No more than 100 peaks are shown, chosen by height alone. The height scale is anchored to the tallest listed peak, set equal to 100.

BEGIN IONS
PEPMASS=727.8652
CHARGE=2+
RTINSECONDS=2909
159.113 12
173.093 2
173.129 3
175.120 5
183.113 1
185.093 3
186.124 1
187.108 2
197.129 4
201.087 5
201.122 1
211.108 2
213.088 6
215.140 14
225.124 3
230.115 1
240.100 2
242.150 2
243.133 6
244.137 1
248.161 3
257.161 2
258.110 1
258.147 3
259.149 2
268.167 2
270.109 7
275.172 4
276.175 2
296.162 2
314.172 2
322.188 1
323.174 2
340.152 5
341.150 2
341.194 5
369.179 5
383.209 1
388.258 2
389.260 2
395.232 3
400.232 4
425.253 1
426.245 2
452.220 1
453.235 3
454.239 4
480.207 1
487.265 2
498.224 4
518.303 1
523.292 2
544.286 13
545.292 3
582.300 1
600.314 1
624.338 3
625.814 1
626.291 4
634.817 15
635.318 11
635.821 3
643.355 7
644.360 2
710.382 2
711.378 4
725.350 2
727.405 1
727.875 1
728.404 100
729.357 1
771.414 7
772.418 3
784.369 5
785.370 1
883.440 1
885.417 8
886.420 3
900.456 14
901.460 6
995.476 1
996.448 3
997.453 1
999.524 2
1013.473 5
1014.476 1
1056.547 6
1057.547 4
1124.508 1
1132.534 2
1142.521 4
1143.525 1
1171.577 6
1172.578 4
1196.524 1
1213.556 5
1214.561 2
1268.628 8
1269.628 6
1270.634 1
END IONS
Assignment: SVPDGVEQVGSPQR
Match confidence: 99%
Not ruled out: none
Modified residues: none | Precursor error: -0.2 ppm | Intensity explained: 36% | Backbone bonds with an ion: 11 of 13 | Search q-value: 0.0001 | Precursor neutral mass: 1453.716 Da | Order not fixed by the main ion series: S1-V2, P12-Q13
Interpreted peaks: y1+ = 175.120, y3+ = 400.232, y4+ = 487.265, y5+ = 544.286, y6+ = 643.355, y7+ = 771.414, y8+ = 900.456, y9+ = 999.524, y10+ = 1056.547, y11+ = 1171.577, y12+ = 1268.628, y12++ = 634.817, b2+ = 187.108, y3-NH3+ = 383.209, y12-H2O++ = 625.814, a2+ = 159.113, internal PDG = 270.109, internal VPDG = 369.179, internal PDGVE = 498.224, y5+ iso1 = 545.292, y12++ iso1 = 635.318, y12++ iso2 = 635.821, y6+ iso1 = 644.360, y7+ iso1 = 772.418, y8+ iso1 = 901.460, y10+ iso1 = 1057.547, y11+ iso1 = 1172.578, y12+ iso1 = 1269.628, y12+ iso2 = 1270.634

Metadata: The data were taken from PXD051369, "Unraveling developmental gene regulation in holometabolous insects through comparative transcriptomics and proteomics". Sample origin: Bombyx mori. Sample details: material: whole animal; time: pupa, day 3 post-pupation; stage: pupa. Peptides were produced with trypsin as the protease. Instrument used: Orbitrap Exploris 480. Fragmentation used: HCD.